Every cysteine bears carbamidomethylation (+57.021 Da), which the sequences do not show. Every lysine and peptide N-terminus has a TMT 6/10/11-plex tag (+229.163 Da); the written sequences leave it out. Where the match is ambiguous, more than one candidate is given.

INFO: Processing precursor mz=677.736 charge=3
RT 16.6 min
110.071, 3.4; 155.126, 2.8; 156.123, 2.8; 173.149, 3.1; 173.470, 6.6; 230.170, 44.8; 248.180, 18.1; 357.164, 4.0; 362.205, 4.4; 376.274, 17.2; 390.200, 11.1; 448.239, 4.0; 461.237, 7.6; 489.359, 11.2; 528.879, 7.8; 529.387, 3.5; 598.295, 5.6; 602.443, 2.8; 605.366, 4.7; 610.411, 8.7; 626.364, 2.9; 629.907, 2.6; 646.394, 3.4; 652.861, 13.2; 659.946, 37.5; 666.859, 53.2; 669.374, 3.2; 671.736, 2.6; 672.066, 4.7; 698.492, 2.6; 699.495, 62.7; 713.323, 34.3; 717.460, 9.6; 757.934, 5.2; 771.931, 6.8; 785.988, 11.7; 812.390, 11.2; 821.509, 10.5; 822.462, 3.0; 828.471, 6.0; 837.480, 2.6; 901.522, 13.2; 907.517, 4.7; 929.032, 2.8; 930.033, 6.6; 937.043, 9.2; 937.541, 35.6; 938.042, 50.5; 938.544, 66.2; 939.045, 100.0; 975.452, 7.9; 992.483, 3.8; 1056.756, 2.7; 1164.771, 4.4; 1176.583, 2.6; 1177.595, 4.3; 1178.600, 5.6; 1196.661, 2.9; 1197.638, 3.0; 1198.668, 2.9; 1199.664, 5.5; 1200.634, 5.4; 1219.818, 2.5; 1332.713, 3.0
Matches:
1) CAHDVYKPILK, probability 0.99
Modified residues: only the fixed ones
Intensity explained: 49%
Bonds covered: 10 of 10
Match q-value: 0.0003
Precursor neutral mass: 2030.186 Da
Assigned peaks:
- 110.07: immonium H
- 230.17: cleaved tag
- 357.16: b4++
- 362.21: a1
- 376.27: y1
- 390.20: b1
- 461.24: b2
- 489.36: y2
- 528.88: y5++
- 598.30: b3
- 602.44: y3
- 610.41: y6++
- 659.95: y7++
- 666.86: b7++
- 671.74: parent-H2O+++
- 672.07: parent-NH3+++
- 699.50: y4
- 713.32: b4
- 717.46: y8++
- 771.93: b9++
- 785.99: y9++
- 812.39: b5
- 821.51: y10++
- 828.47: b10++
- 975.45: b6
- 1056.76: y5
- 1219.82: y6
- 1332.71: b7

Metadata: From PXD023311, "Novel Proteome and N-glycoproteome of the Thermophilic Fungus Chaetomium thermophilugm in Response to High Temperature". Organism of origin: Thermochaetoides thermophila. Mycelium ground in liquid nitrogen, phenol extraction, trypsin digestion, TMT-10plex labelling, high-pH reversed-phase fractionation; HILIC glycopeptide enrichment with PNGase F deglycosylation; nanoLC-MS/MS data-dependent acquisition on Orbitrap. Sample conditions: strain: CGMCC 3.17990; material: mycelium; medium: CCM medium; time: 3 days growth; temperature: 30, 50 and 55 °C mixed in one TMT set; fraction: 18. Enzymatic digestion was performed using trypsin. Fragmentation by HCD; spectra measured on Q Exactive Plus.